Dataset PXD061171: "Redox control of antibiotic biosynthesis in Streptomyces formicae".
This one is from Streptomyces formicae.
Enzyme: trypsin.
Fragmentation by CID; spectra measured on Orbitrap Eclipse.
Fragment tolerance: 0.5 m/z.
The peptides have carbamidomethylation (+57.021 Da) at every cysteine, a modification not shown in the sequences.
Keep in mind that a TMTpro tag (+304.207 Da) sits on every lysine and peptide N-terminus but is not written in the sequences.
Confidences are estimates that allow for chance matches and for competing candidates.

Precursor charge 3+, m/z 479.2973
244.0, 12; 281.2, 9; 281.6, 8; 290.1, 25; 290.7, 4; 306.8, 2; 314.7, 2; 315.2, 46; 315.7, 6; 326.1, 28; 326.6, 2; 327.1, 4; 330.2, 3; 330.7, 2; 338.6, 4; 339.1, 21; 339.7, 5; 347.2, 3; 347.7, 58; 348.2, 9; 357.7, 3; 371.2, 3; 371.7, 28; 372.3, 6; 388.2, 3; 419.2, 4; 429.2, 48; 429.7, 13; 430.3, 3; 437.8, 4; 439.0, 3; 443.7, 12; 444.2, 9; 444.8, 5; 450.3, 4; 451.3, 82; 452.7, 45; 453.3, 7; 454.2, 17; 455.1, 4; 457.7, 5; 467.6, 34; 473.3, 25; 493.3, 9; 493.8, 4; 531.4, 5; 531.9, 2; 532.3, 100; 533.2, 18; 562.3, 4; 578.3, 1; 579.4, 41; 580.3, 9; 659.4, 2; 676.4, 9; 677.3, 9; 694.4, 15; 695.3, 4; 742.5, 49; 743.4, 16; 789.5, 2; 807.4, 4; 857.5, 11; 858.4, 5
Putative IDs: {"NLPLDQK": "99%"}
Chemical formula: C52[13C]14H112N12[15N]4O18
Calculated mass: 1434.8692 Da
Precursor error: +0.6 ppm
Intensity explained: 72%
Backbone bonds with an ion: 6 of 6
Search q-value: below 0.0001
Measured neutral mass: 1434.870 Da
Order taken from the database: none
Annotated peaks:
- y1, 451.3
- y2, 579.4
- y2(2+), 290.1
- y3, 694.4
- y3(2+), 347.7
- y4, 807.4
- y5(2+), 452.7
- b1, 419.2
- b2, 532.3
- b3(2+), 315.2
- b4, 742.5
- b4(2+), 371.7
- b5, 857.5
- b5(2+), 429.2
- b6(2+), 493.3
- y2-17, 562.3
- y3-18, 676.4
- y3-17, 677.3
- y4-18, 789.5
- y5-18(2+), 443.7
- prec-18(3+), 473.3
- b2 iso1, 533.2
- y2 iso1, 580.3
- y3 iso1, 695.3
- b4 iso1, 743.4
- b5 iso1, 858.4